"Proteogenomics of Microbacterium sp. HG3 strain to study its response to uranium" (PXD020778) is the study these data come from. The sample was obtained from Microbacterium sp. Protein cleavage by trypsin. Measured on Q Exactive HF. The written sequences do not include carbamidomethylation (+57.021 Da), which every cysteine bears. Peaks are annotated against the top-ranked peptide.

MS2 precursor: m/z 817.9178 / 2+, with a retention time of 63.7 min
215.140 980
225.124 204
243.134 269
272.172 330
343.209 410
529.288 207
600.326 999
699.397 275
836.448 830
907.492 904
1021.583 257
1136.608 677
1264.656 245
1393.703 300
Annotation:
y2 +PR 272.172
y3 +A 343.209
y4 +W 529.288
y5 +A 600.326
y6 +V 699.397
y7 +H 836.448
y8 +A 907.492
b2 +EI 243.134
b2-H2O 225.124
a2 215.140
Sequences that fit: {"EIEQDLAHVAWAPR": "99%"}
Molecular formula: C73H111N21O22
Cleavages seen: 8 of 13
Precursor neutral mass: 1633.821 Da